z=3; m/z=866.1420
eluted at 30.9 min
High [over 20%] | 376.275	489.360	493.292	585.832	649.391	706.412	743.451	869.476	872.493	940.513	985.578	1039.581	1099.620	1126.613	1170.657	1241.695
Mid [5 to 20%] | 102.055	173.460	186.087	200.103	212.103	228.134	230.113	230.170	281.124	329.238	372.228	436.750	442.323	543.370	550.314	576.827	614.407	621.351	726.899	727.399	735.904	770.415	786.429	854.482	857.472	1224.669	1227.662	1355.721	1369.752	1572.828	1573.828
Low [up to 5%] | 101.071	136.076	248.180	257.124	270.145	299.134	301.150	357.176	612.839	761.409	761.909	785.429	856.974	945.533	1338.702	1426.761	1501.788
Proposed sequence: [TMT6plex]-VLTAEELNAAQTSVAYGC[Carbamidomethyl]IK[TMT6plex]
Reliability: 99%
Elemental formula: C108[13C]8H192N26[15N]2O36S | Calculated monoisotopic mass: 2595.3984 Da | Intensity explained: 76% | Bonds covered: 19 of 19 | Organism: Homo sapiens | Order not fixed by the main ion series: none
Fragment annotation:
mz,ion
101.071,immonium Q
102.055,immonium E
136.076,immonium Y
186.087,NA internal
200.103,AQ internal
212.103,QT-H2O internal
228.134,LN internal
230.113,QT internal
230.170,tag ion
257.124,NAA internal
301.150,AQT internal
329.238,b1
357.176,ELN internal
376.275,y1
442.323,b2
489.360,y2
543.370,b3
614.407,b4
649.391,y3
706.412,y4
743.451,b5
854.482,b6-H2O
869.476,y5
872.493,b6
940.513,y6
985.578,b7
1039.581,y7
1099.620,b8
1126.613,y8
1170.657,b9
1224.669,b10-NH3
1227.662,y9
1241.695,b10
1338.702,y10-NH3
1355.721,y10
1369.752,b11
1426.761,y11

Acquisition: Source species: Homo sapiens. Experimental condition: material: sperm from semen; clinical group: normal. Protease: trypsin. Note that the data were acquired on Orbitrap Fusion with HCD fragmentation.